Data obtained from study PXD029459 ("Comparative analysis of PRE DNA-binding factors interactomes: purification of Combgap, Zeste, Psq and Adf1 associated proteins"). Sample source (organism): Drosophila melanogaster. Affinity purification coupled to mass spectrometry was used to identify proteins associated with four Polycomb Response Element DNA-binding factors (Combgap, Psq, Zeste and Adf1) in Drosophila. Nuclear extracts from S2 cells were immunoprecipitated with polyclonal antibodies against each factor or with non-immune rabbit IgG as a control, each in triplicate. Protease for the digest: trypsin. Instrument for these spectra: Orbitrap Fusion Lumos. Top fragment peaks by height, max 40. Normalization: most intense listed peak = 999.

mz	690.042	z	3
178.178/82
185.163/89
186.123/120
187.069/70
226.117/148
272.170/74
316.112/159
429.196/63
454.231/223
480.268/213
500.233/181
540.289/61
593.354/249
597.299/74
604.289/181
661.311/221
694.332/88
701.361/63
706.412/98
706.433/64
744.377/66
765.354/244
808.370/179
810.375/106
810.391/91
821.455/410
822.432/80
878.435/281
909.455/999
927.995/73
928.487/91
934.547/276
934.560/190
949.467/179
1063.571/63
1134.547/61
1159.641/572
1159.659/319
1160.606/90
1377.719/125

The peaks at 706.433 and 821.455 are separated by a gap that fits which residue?
The step is 115.022; aspartate (D) has residue mass 115.027 and matches it.

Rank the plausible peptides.
NVM[+15.9949]IQHAVPQIDILAHPR [0.99]

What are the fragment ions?
y2+ 272.170 | y4+ 480.268 | y5+ 593.354 | y6+ 706.433 | y7+ 821.455 | y8+ 934.547 | y10+ 1159.659 | y16++ 927.995 | b7+ 810.391 | b8+ 909.455 | a2+ 186.123 | internal PQ 226.117 | internal PQID 454.231